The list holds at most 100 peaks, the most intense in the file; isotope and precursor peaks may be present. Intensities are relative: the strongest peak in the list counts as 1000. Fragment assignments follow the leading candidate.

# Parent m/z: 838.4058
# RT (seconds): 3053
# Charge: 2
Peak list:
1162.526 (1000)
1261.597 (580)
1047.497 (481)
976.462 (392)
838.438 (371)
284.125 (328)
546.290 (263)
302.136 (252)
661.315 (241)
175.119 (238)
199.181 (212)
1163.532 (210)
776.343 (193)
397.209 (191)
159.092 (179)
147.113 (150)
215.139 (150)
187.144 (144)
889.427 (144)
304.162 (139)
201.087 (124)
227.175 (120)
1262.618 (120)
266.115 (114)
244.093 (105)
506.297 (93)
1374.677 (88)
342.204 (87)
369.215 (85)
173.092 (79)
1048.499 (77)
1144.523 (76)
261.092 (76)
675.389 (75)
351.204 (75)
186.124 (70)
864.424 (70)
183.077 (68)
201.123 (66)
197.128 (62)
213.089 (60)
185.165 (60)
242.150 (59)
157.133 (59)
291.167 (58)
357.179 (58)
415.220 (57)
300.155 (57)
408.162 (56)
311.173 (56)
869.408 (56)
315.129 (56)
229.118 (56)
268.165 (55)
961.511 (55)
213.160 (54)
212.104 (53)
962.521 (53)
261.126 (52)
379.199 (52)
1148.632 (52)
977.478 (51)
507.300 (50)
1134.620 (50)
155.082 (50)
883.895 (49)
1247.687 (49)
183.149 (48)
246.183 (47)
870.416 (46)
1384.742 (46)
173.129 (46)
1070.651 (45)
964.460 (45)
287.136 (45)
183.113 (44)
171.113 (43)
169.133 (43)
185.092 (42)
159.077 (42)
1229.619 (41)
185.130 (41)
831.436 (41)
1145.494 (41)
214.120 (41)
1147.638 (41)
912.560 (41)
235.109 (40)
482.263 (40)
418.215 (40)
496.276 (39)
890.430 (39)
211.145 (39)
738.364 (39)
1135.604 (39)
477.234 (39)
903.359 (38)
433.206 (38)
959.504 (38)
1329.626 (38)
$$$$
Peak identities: 159.08 [internal AS] | 173.09 [a2] | 173.13 [internal SL-CO] | 175.12 [y1] | 183.08 [b2-H2O] | 183.11 [internal SL-H2O] | 185.17 [internal LV-CO] | 187.14 [internal TL-CO] | 197.13 [internal TL-H2O] | 201.09 [b2] | 201.12 [internal SL] | 213.16 [internal LV] | 215.14 [internal TL] | 229.12 [internal LD] | 284.13 [b3-H2O] | 287.14 [y2-NH3] | 302.14 [b3] | 304.16 [y2] | 397.21 [b4-H2O] | 415.22 [b4] | 433.21 [y3] | 496.28 [b5-H2O] | 546.29 [y4] | 661.32 [y5] | 738.36 [y13 2+] | 776.34 [y6] | 889.43 [y7] | 890.43 [y7 13C] | 976.46 [y8] | 1047.50 [y9] | 1048.50 [y9 13C] | 1144.52 [y10-H2O] | 1145.49 [y10-NH3] | 1162.53 [y10] | 1163.53 [y10 13C] | 1261.60 [y11] | 1374.68 [y12]
Leading candidate: EATLVDASLDDIEER
Confidence: firm, 99%
Modified residues: none | Elemental formula: C69H114N18O30 | Calculated mass: 1674.7948 Da | Error: +1.3 ppm | Matched intensity: 59% | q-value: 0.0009 | Measured neutral mass: 1674.797 Da | Residues whose order the peaks leave open: E1-A2

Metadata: Experimental condition: organism: Pseudodiploria strigosa; material: coral nubbin (tissue with skeleton). Enzyme used for proteolysis: trypsin. The data come from Orbitrap Fusion Lumos.